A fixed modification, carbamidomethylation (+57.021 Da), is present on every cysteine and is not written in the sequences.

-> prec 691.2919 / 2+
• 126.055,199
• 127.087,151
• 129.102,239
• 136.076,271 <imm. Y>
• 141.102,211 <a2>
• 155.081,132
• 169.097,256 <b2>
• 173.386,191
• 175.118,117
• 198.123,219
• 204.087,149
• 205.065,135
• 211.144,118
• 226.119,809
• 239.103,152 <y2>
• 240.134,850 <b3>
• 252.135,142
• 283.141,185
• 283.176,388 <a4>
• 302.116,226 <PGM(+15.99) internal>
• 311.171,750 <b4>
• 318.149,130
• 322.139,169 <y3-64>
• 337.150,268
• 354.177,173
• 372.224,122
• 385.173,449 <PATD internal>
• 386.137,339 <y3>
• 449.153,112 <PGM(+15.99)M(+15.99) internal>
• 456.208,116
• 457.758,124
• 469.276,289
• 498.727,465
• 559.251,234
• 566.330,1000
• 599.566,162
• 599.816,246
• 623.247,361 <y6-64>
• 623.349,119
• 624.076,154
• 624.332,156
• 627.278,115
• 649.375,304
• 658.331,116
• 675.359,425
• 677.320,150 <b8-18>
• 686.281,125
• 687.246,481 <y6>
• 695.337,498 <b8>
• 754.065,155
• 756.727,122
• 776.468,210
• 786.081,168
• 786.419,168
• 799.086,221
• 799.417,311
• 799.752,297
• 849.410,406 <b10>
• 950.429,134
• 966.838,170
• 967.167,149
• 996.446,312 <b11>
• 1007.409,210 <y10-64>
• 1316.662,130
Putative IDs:
* APAAPATDPGM(+15.99)M(+15.99)GY 0.99
Calculated mass: 1380.5690 Da
Bonds covered: 7 of 13
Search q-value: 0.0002
Order not shown by the fragments: A1-P2, P5-D8, P9-G10, G13-Y14

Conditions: Fecal microbes isolated by differential centrifugation; triflic acid protein extraction, reduction, alkylation, trypsin digestion (or FP-probe streptavidin enrichment); C18 desalting; 4 h nano C18 gradient; Orbitrap Fusion DDA, MS1 120K, MS2 30K. Digestion protease: trypsin. The instrument in this experiment was Orbitrap Fusion; ions were fragmented by HCD.